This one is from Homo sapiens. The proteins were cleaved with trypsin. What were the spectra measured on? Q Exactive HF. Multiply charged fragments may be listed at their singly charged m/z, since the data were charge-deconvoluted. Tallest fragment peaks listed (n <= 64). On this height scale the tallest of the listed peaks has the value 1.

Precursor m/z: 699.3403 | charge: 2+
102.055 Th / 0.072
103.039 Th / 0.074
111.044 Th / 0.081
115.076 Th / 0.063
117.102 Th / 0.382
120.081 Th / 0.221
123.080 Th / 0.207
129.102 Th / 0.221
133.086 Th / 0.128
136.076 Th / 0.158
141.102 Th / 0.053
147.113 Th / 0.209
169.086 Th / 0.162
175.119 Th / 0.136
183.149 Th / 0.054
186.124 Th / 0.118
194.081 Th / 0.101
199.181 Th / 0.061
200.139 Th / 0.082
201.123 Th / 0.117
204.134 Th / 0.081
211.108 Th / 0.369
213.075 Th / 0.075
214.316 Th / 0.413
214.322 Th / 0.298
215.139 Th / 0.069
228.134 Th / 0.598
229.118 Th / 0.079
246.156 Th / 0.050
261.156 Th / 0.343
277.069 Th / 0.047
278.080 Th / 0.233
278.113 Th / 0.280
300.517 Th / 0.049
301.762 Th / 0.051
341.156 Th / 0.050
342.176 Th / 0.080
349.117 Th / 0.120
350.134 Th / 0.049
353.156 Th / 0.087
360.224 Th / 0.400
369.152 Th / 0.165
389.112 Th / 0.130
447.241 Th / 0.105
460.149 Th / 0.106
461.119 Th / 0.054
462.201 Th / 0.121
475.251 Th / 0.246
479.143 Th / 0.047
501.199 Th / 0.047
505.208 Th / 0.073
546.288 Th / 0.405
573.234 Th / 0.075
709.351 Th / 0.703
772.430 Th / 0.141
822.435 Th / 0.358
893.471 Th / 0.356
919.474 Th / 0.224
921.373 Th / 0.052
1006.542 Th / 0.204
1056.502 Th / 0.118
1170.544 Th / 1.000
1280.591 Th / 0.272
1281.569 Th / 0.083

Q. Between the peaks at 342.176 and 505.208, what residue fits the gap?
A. They sit 163.032 apart, and that matches methionine (M) with dioxidation (residue mass 163.030).

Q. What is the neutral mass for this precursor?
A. Take the m/z, subtract 1.00728, multiply what remains by 2, and you get 1396.666 Da.

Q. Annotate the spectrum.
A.
y1-H2O 129.102
Y immonium 136.076
y1 147.113
y2-H2O 186.124
a2 200.139
y2 204.134
b2-NH3 211.108
b2 228.134
y3 261.156
internal-NM(+31.99) 278.080
b3 342.176
internal-NM(+31.99)A 349.117
internal-YAD 350.134
y4 360.224
y9²⁺ 447.241
internal-NM(+31.99)AL 462.201
y5 475.251
b4 505.208
y6 546.288
y7 709.351
y8 822.435
y9 893.471
y10 1056.502
y11 1170.544
y12-H2O 1280.591
y12-NH3 1281.569

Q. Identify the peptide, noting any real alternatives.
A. VQNM(+31.99)ALYADVGGK
Est. probability: 0.90

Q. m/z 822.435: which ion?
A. The ion y8 gives the peak at m/z 822.435; it corresponds to the last 8 residues (LYADVGGK), charge 1+.